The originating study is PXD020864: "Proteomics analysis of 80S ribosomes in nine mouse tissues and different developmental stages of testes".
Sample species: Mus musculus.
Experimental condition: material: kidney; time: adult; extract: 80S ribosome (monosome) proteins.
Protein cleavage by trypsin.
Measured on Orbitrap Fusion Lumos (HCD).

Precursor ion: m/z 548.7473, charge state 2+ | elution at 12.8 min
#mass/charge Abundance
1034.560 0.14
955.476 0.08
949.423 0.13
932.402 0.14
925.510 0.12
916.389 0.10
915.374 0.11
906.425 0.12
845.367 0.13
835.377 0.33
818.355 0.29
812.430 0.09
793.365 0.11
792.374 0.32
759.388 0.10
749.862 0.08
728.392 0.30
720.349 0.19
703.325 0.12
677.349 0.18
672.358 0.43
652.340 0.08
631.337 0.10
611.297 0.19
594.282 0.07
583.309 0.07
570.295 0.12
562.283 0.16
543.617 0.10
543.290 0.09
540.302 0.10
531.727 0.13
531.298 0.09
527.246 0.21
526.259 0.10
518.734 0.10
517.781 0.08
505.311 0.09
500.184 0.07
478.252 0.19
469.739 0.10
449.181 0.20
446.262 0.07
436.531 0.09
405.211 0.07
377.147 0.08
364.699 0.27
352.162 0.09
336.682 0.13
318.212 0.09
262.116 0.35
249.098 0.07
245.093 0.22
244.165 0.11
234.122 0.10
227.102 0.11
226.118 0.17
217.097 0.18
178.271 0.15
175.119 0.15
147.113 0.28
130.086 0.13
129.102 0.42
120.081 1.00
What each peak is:
| m/z | ion |
|---|---|
| 120.081 | Imm-F |
| 129.102 | y1-H2O |
| 130.086 | y1-NH3 |
| 147.113 | y1 |
| 234.122 | a2 |
| 245.093 | b2-NH3 |
| 262.116 | b2 |
| 318.212 | y2 |
| 352.162 | y6-NH3(2+) |
| 377.147 | b3 |
| 562.283 | y4 |
| 703.325 | y6-NH3 |
| 720.349 | y6 |
| 818.355 | y7-NH3 |
| 835.377 | y7 |
| 932.402 | y8-NH3 |
| 949.423 | y8 |
Proposed peptides:
1. FNDGTDEK[Carbamyl]K [0.90]
Precursor mass error: -2.9 ppm
Protein match: ATP synthase F(1) complex subunit alpha, mitochondrial (Atp5f1a, Q03265)
Position in protein: 232-240
Protein's organism: Mus musculus